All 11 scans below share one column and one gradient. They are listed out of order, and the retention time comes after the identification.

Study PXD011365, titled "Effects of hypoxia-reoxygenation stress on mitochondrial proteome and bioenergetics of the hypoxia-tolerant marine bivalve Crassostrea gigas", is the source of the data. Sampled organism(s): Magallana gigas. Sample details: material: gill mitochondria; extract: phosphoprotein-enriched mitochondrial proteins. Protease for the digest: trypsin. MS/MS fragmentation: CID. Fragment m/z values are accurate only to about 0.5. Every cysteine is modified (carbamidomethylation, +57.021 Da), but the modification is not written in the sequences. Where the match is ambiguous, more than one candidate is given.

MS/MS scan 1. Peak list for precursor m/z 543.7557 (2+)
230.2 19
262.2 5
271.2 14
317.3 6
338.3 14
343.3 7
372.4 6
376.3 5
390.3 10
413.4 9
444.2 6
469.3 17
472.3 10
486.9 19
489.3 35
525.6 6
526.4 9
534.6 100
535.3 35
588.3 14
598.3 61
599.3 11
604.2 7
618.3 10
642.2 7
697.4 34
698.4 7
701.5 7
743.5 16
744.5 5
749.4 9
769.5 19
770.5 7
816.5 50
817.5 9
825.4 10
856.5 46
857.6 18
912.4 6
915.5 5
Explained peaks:
  338.3 y2 +YR
  469.3 y3 +M
  598.3 y4 +E
  697.4 y5 +V
  825.4 y6 +Q
  413.4 y6²⁺
  486.9 y7²⁺ +F
  262.2 b3 +GGF
  390.3 b4 +Q
  489.3 b5 +V
  618.3 b6 +E
  749.4 b7 +M
  912.4 b8 +Y
  472.3 b5-NH3
  534.6 p-H2O²⁺
  599.3 y4+i
  698.4 y5+i
Call: GGFQVEMYR - 99%
Elution time: 73.2 minutes

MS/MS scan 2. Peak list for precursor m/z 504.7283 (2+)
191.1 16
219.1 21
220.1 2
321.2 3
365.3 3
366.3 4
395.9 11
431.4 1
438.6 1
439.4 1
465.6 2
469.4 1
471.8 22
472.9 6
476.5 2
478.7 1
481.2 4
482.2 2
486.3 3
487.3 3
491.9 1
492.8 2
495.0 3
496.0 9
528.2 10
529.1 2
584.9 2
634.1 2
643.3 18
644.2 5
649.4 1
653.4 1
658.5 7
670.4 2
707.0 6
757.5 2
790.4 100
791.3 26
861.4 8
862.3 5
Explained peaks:
  365.3 y3 +AM[Oxidation]K
  528.2 y4 +Y
  643.3 y5 +D
  790.4 y6 +F
  395.9 y6²⁺
  861.4 y7 +A
  219.1 b2 +FA
  366.3 b3 +F
  481.2 b4 +D
  644.2 b5 +Y
  862.3 b7 +AM[Oxidation]
  191.1 a2
  496.0 p-H2O²⁺
  482.2 b4+i
  529.1 y4+i
  791.3 y6+i
Call: FAFDYAM[Oxidation]K - 99%
Elution time: 75.0 minutes

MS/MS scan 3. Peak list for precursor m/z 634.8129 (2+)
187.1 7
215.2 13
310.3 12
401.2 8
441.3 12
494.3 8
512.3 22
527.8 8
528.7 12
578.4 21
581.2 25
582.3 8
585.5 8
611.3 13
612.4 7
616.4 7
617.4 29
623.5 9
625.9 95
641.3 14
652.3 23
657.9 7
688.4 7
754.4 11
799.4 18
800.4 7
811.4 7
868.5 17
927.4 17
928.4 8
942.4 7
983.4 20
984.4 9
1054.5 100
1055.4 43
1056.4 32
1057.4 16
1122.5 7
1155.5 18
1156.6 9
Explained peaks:
  494.3 y4
  581.2 y5 +S
  652.3 y6 +A
  799.4 y7 +F
  927.4 y8 +Q
  528.7 y9²⁺ +E
  585.5 y10²⁺ +L
  617.4 b5
  688.4 b6 +A
  1122.5 b10
  625.9 p-H2O²⁺
  582.3 y5+i
  800.4 y7+i
  928.4 y8+i
Call: VLEQFASEMSK - 99%
Elution time: 84.0 minutes

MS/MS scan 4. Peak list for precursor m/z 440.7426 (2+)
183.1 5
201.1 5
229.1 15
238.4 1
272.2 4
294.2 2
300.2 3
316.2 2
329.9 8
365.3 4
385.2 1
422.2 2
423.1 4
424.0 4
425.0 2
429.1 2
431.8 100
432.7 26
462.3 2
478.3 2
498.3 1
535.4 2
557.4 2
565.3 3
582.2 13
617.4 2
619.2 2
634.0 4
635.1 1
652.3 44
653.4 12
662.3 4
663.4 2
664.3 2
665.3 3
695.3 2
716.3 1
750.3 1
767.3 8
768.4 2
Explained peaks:
  294.2 y2 +FK
  365.3 y3 +A
  478.3 y4 +I
  565.3 y5 +S
  652.3 y6 +S
  767.3 y7 +D
  229.1 b2 +LD
  498.3 b5-H2O
  716.3 b7-H2O
  201.1 a2
  431.8 p-H2O²⁺
  653.4 y6+i
  768.4 y7+i
Call: LDSSIAFK - 99%
Elution time: 61.5 minutes

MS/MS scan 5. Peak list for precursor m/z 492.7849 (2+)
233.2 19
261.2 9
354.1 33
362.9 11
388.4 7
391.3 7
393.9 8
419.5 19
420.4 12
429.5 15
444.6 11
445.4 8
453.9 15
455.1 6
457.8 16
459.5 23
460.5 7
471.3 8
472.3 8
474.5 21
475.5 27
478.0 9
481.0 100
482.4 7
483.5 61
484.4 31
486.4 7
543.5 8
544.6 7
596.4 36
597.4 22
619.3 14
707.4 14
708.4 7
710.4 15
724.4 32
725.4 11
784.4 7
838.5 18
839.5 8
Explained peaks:
  388.4 y3 +IQK
  596.4 y5 +HA
  724.4 y6 +Q
  362.9 y6²⁺
  419.5 y7²⁺ +L
  261.2 b2 +FL
  597.4 b5 +QHA
  710.4 b6 +I
  838.5 b7 +Q
  707.4 y6-NH3
  233.2 a2
  483.5 p-H2O²⁺
  708.4 y6-NH3+i
  725.4 y6+i
  839.5 b7+i
Call: FLQHAIQK - 99%
Elution time: 21.4 minutes

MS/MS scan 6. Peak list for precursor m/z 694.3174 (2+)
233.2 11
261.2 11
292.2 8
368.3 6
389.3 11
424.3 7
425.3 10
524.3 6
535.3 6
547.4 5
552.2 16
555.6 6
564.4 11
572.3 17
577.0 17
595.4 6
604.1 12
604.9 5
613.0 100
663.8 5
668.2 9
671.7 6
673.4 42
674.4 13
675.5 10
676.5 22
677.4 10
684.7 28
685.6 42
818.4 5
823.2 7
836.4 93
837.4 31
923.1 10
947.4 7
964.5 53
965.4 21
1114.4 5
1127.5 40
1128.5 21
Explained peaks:
  425.3 y3 +SYR
  572.3 y4 +F
  673.4 y5 +T
  836.4 y6 +Y
  964.5 y7 +Q
  1127.5 y8 +Y
  564.4 y8²⁺
  613.0 y9²⁺ +P
  261.2 b2 +YP
  424.3 b3 +Y
  552.2 b4 +Q
  818.4 y6-H2O
  947.4 y7-NH3
  535.3 b4-NH3
  233.2 a2
  524.3 a4
  685.6 p-H2O²⁺
  674.4 y5+i
  837.4 y6+i
  965.4 y7+i
  1128.5 y8+i
Call: YPYQYTFSYR - 99%
Elution time: 89.0 minutes

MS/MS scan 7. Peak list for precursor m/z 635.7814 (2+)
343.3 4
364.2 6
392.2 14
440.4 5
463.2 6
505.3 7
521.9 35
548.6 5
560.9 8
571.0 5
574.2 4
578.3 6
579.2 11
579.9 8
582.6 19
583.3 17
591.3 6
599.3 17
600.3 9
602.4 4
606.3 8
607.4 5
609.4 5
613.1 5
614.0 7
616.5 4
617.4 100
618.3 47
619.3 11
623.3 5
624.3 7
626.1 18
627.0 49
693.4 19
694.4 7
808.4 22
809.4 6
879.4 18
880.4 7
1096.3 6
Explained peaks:
  505.3 y4
  606.3 y5 +T
  693.4 y6 +S
  808.4 y7 +D
  879.4 y8 +A
  440.4 y8²⁺
  521.9 y9²⁺ +Y
  579.2 y10²⁺ +D
  392.2 b3 +[Acetyl]-ADY
  463.2 b4 +A
  578.3 b5 +D
  1096.3 b10
  364.2 a3
  627.0 p-H2O²⁺
  694.4 y6+i
  809.4 y7+i
  880.4 y8+i
Call: [Acetyl]-ADYADSTSKDR - 99%
Elution time: 35.6 minutes

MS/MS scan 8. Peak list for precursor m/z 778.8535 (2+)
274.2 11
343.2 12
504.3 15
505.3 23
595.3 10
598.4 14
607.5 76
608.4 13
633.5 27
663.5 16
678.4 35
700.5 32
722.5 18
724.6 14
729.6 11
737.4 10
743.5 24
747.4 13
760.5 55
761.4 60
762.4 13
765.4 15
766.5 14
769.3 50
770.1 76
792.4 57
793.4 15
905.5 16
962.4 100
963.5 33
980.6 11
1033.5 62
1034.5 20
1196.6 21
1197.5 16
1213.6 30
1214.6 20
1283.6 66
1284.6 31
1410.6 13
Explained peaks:
  678.4 y5
  792.4 y6 +N
  905.5 y7 +L
  962.4 y8 +G
  1033.5 y9 +A
  1196.6 y10 +Y
  1283.6 y11 +S
  722.5 y12²⁺ +C
  274.2 b2 +LC
  595.3 b5 +SYA
  765.4 b7 +GL
  1410.6 b12
  633.5 y11-H2O²⁺
  343.2 b3-H2O
  747.4 b7-H2O
  770.1 p-H2O²⁺
  793.4 y6+i
  963.5 y8+i
  1034.5 y9+i
  1197.5 y10+i
  1284.6 y11+i
Call: LCSYAGLNCEEIK - 90%
Elution time: 69.3 minutes

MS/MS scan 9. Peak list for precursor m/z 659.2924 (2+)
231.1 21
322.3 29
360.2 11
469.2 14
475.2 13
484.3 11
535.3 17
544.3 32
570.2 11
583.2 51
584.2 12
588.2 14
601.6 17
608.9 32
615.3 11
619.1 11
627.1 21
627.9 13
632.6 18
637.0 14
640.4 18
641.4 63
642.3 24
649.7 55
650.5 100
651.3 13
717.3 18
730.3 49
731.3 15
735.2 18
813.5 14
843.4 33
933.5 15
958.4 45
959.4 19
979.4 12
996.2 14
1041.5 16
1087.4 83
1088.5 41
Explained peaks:
  322.3 y2 +FR
  469.2 y3 +F
  583.2 y4 +N
  730.3 y5 +M[Oxidation]
  843.4 y6 +L
  958.4 y7 +D
  1087.4 y8 +E
  544.3 y8²⁺
  608.9 y9²⁺ +E
  231.1 b2 +TE
  360.2 b3 +E
  475.2 b4 +D
  588.2 b5 +L
  735.2 b6 +M[Oxidation]
  996.2 b8 +NF
  535.3 y8-H2O²⁺
  570.2 b5-H2O
  717.3 b6-H2O
  979.4 b8-NH3
  650.5 p-H2O²⁺
  584.2 y4+i
  731.3 y5+i
  959.4 y7+i
  1088.5 y8+i
Call: TEEDLM[Oxidation]NFFR - 99%
Elution time: 109.2 minutes

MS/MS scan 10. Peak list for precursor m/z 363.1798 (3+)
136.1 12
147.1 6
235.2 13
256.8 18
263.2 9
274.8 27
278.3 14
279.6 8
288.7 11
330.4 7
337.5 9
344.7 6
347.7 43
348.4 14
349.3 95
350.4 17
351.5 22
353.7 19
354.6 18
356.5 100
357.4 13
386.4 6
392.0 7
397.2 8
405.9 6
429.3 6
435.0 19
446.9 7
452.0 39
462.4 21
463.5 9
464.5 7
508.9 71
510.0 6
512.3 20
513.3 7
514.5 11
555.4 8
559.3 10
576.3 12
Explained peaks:
  147.1 y1 +K
  278.3 y2 +M
  349.3 y3 +A
  512.3 y4 +Y
  256.8 y4²⁺
  330.4 y5²⁺ +F
  452.0 y7²⁺ +KD
  508.9 y8²⁺ +N
  429.3 b4
  576.3 b5 +F
  288.7 b5²⁺
  405.9 b7²⁺ +YA
  462.4 b8-H2O²⁺
  136.1 imm(Y)
  350.4 y3+i
  513.3 y4+i
Call: ANKDFYAMK - 99%
Elution time: 34.1 minutes

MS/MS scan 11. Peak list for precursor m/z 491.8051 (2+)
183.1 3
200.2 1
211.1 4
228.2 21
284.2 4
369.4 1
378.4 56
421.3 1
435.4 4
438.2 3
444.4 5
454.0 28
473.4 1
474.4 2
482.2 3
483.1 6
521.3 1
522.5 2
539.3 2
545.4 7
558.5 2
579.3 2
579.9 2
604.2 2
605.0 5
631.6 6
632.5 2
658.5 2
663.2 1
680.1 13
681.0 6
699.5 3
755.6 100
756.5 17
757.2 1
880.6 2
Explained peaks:
  444.4 y4
  545.4 y5 +T
  755.6 y7 +PI
  378.4 y7²⁺
  435.4 y8²⁺ +N
  228.2 b2 +IN
  438.2 b4 +PI
  539.3 b5 +T
  211.1 b2-NH3
  421.3 b4-NH3
  521.3 b5-H2O
  579.3 b6-NH3
  200.2 a2
  483.1 p-H2O²⁺
  756.5 y7+i
Call: INPITGVIR - 98%
Elution time: 69.0 minutes